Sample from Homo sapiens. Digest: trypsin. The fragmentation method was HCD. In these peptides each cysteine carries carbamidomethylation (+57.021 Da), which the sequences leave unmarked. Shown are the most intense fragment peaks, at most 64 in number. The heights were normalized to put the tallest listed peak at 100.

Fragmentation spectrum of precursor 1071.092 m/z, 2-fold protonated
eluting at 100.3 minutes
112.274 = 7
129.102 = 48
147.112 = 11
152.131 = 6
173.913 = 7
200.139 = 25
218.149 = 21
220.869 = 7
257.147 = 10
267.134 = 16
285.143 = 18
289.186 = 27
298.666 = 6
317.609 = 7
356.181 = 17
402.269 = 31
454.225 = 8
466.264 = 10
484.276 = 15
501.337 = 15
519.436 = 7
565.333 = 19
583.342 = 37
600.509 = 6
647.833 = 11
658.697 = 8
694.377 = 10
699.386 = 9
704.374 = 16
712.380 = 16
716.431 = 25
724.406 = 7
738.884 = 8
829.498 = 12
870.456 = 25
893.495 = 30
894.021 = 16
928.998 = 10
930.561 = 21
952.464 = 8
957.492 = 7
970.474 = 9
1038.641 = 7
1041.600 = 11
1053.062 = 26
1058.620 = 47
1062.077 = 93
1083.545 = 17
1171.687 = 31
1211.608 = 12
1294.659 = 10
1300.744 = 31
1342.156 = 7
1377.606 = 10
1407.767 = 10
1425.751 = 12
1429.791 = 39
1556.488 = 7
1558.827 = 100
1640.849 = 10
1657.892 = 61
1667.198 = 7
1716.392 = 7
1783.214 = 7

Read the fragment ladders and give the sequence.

Precursor record: m/z 1071.092 | charge 2+ | neutral mass 2140.169 Da.

y ions read from the C-terminal end; the starting point is water plus a proton (19.018):
y1 147.112: +128.094 = K
y2 218.149: +71.037 = A
y3 289.186: +71.037 = A
y4 402.269: +113.083 = L/I
y5 501.337: +99.068 = V
y7 716.431: +215.094 = a gap that may be N + T, or Q + S (this step gives no order)
y8 829.498: +113.067 = L/I
y9 930.561: +101.063 = T
y10 1058.620: +128.059 = Q
y11 1171.687: +113.067 = L/I
y12 1300.744: +129.057 = E
y13 1429.791: +129.047 = E
y14 1558.827: +129.036 = E
y15 1657.892: +99.065 = V
Going from the last y ion to the whole peptide (MH+): 483.28 = an open gap

b series, N-terminal end first, starting from the mass of a proton (1.007):
b2 285.143: +284.136 = a gap that may be F + H (this step gives no order)
b3 356.181: +71.038 = A
b4 484.276: +128.095 = K
b5 583.342: +99.066 = V
b6 712.380: +129.038 = E
b8 970.474: +258.094 = a mass that would fit E + E
b9 1083.545: +113.071 = L/I
b10 1211.608: +128.063 = Q
b12 1425.751: +214.143 = a gap that may be L/I + T (this step gives no order)
b14 1640.849: +215.098 = a gap that may be N + T, or Q + S (this step gives no order)

Partial sequence: [gap 284.136]AKVEEELQTL[gap 215.098]VLAAK. L stands for leucine or isoleucine, which have the same mass.

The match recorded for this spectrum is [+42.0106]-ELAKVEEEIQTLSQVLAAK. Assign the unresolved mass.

[+42.0106]-EL weighs 284.137, for the gap of 284.136.
SQ weighs 215.091, for the gap of 215.098.
The whole peptide comes to 2140.163 Da, against 2140.169 measured.

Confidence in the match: 99%
Marked peaks: 129.102 (y1-H2O) | 147.112 (y1) | 200.139 (y2-H2O) | 218.149 (y2) | 257.147 (a2) | 267.134 (b2-H2O) | 285.143 (b2) | 289.186 (y3) | 356.181 (b3) | 402.269 (y4) | 466.264 (b4-H2O) | 484.276 (b4) | 501.337 (y5) | 565.333 (b5-H2O) | 583.342 (b5) | 647.833 (b11-H2O 2+) | 694.377 (b6-H2O) | 704.374 (b12-H2O 2+) | 712.380 (b6) | 716.431 (y7) | 829.498 (y8) | 870.456 (b15 2+) | 893.495 (y16 2+) | 930.561 (y9) | 952.464 (b8-H2O) | 970.474 (b8) | 1041.600 (y10-NH3) | 1058.620 (y10) | 1062.077 (precursor-H2O 2+) | 1083.545 (b9) | 1171.687 (y11) | 1211.608 (b10) | 1294.659 (b11-H2O) | 1300.744 (y12) | 1425.751 (b12) | 1429.791 (y13) | 1558.827 (y14) | 1640.849 (b14) | 1657.892 (y15)